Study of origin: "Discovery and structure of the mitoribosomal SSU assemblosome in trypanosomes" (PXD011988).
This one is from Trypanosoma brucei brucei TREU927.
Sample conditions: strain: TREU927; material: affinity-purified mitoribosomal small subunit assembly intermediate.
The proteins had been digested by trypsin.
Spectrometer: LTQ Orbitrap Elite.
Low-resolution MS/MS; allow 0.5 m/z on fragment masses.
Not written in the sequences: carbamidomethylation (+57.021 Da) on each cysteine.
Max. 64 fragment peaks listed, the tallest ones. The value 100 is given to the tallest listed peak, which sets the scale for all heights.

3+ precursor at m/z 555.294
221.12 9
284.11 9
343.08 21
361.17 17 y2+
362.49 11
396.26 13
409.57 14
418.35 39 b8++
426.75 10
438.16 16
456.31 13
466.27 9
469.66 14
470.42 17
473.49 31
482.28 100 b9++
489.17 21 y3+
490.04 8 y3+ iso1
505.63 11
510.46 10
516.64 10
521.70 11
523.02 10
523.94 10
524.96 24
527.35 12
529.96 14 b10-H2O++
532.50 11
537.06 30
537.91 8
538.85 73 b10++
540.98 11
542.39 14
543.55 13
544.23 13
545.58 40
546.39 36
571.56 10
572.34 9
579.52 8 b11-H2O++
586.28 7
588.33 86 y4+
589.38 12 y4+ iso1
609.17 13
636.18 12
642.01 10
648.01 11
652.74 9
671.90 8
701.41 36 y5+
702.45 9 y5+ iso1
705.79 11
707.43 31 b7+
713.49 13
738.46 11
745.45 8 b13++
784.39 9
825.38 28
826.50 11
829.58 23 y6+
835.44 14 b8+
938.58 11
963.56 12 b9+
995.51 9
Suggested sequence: AGLHEQAQQIVQWR
Estimated confidence: 0.99
Mods: none
Molecular formula: C73H114N24O21
Intensity explained: 44%
Cleavages seen: 7 of 13
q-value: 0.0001
Measured neutral mass: 1662.860 Da
Residues whose order the peaks leave open: A1-A7